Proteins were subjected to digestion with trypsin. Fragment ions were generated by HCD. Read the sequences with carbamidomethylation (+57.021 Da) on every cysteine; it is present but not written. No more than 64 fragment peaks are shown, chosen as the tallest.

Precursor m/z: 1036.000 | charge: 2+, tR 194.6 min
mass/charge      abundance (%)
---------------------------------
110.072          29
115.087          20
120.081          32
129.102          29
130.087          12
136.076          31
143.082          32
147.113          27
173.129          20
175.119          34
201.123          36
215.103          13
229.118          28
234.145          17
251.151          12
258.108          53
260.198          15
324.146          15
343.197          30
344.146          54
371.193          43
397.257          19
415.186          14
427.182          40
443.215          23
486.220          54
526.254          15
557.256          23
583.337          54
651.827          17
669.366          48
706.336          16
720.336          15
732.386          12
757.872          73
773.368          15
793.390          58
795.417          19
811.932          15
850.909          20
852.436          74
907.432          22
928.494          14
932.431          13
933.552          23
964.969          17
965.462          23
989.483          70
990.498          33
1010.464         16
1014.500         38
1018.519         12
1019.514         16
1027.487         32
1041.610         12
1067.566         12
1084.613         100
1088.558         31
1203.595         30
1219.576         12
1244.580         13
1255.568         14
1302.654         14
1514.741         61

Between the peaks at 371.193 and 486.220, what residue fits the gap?
The spacing of 115.027 matches aspartate (D), whose residue mass is 115.027.

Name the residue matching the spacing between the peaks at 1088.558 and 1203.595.
The gap amounts to 115.037; the matching residue is aspartate (D) at residue mass 115.027.

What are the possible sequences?
[+43.0058]-VDIDAPDVDVHGPDWHLK
Match confidence: 99%

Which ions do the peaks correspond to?
y7: 852.44
y13++: 757.87
y8: 989.48
y13: 1514.74
y14++: 793.39
y4: 583.34
b4: 486.22
internal-DID: 344.15
b2: 258.11
b3: 371.19
internal-PDVD: 427.18
internal-DI-CO: 201.12
precursor-NH3++: 1027.49
b1: 143.08
y9: 1088.56
y10: 1203.60
a3: 343.20
imm(H): 110.07
y1-H2O: 129.10
internal-DI: 229.12
y1: 147.11
b5: 557.26
y17++ M+1: 965.46
y16++: 907.43
a1: 115.09
y15++: 850.91
y3: 397.26
y6: 795.42
y17++: 964.97
y11++: 651.83
internal-WH: 324.15
internal-PDVDV: 526.25
y2: 260.20
internal-DIDA: 415.19
y11: 1302.65
internal-DV: 215.10
y1-NH3: 130.09
b11: 1219.58
internal-HL: 251.15

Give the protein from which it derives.
Neuroblast differentiation-associated protein AHNAK (AHNAK, Q09666), residues 731 to 748.

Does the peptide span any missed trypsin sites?
No.